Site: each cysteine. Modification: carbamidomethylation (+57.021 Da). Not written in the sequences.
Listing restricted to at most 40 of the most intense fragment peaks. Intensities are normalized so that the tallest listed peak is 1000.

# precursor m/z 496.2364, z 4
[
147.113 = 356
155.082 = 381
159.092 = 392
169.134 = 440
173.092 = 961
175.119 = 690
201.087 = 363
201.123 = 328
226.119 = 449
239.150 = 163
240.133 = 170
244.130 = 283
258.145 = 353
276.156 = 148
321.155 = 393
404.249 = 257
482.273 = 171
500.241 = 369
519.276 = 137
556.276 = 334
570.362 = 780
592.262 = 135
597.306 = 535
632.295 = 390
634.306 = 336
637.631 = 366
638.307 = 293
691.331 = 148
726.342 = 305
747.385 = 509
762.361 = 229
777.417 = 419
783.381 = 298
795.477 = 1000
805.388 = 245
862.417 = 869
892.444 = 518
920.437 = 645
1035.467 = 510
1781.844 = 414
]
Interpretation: AEDVRPEWHDLDDKEK, probability 99%
PTMs: none
Chemical formula: C85H128N24O31
Theoretical neutral mass: 1980.9177 Da
Explained intensity: 39%
Bonds covered: 11 of 15
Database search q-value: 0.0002
Source protein: Cytochrome b5 heme-binding domain-containing protein (BJF96_g7278, A0A2J8CLS5)
Protein's organism: Verticillium dahliae
Order not fixed by the main ion series: V4-W8
Labelled peaks: y1 = 147.11, immonium W = 159.09, a2 = 173.09, b2 = 201.09, y2-H2O = 258.15, y2 = 276.16, y3 = 404.25, int VRPE = 482.27, y8 2+ = 500.24, y4 = 519.28, y13 3+ = 556.28, y5 = 634.31, y15 3+ = 637.63, y6 = 747.39, y7 = 862.42, y14 = 1781.84

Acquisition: Sample origin: Verticillium dahliae JR2. Experimental condition: strain: JR2; material: mycelium; medium: potato dextrose medium; time: 72 h growth; extract: GFP-Trap affinity pull-down. Digest: trypsin. The mass spectrometer was Q Exactive HF. Fragment peaks have been charge-reduced to 1+ wherever their charge could be determined.